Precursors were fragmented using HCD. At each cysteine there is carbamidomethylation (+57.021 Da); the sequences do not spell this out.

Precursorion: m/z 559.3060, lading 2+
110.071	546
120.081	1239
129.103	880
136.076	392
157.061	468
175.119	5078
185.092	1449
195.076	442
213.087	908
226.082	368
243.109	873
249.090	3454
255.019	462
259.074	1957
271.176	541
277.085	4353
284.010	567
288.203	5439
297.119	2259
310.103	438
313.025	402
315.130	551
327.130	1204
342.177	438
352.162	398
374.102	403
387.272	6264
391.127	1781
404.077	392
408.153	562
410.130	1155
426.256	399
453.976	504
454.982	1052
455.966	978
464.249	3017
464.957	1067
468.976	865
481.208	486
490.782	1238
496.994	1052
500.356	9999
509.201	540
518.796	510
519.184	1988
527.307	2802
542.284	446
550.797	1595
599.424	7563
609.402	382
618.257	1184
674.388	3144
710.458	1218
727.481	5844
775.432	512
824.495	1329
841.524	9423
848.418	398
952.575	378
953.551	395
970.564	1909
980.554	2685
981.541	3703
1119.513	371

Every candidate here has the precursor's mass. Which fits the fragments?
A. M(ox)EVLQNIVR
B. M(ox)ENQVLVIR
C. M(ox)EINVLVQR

B, which is M(ox)ENQVLVIR. b and y ions matched in the spectrum: 5 for A, 12 for B and 4 for C.

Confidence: 0.99
Marked peaks: 175.119 = y1, 288.203 = y2, 387.272 = y3, 500.356 = y4, 599.424 = y5, 727.481 = y6, 841.524 = y7, 970.564 = y8, 277.085 = b2, 391.127 = b3, 519.184 = b4, 618.257 = b5, 271.176 = y2-17, 710.458 = y6-17, 824.495 = y7-17, 213.087 = b2-64, 259.074 = b2-18, 327.130 = b3-64, 374.102 = b3-17, 249.090 = a2, 527.307 = precursor-64(2+), 550.797 = precursor-17(2+), 243.109 = internal NQ, 342.177 = internal NQV